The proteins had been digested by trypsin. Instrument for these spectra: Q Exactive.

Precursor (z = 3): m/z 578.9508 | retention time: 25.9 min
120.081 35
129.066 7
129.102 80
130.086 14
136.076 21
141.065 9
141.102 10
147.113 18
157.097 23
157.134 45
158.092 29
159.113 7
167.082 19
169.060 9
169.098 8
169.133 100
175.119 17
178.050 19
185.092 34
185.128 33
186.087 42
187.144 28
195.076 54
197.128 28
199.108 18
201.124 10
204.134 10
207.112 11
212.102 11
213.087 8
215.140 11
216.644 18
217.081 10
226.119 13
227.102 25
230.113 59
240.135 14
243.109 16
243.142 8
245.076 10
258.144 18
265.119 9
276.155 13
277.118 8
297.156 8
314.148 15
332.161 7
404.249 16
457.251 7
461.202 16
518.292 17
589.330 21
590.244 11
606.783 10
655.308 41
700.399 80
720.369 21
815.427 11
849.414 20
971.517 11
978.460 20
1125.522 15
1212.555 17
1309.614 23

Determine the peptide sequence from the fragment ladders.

The precursor ion at m/z 578.9508 carries charge 3+, so its neutral mass is 1733.831 Da.

y series read C-terminus first; origin at water plus a proton (19.018):
y1 147.113: +128.095 = K
y2 276.155: +129.042 = E
y3 404.249: +128.094 = K
y4 518.292: +114.043 = N
y5 589.330: +71.038 = A
y6 720.369: +131.039 = M
y7 849.414: +129.045 = E
y8 978.460: +129.046 = E
y9 1125.522: +147.062 = F
y10 1212.555: +87.033 = S
y11 1309.614: +97.059 = P
Interval from the last y ion to the full peptide (MH+): 425.22 = a stretch of undetermined residues

Result: <425.22>PSFEEMANKEK, incomplete where a mass is shown.

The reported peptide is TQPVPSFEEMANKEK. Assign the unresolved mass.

TQPV accounts for the 425.22 gap (calc. 425.227).
Peptide mass: 1733.829 Da (calculated).

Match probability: 0.99
Ions assigned: 120.081 = immonium F, 129.102 = y1-18, 130.086 = y1-17, 147.113 = y1, 212.102 = b2-18, 213.087 = b2-17, 230.113 = b2, 258.144 = y2-18, 276.155 = y2, 314.148 = int PSF-18, 332.161 = int PSF, 404.249 = y3, 461.202 = int PSFE, 518.292 = y4, 589.330 = y5, 590.244 = int PSFEE, 606.783 = y10^2+, 655.308 = y11^2+, 720.369 = y6, 849.414 = y7, 978.460 = y8, 1125.522 = y9, 1212.555 = y10, 1309.614 = y11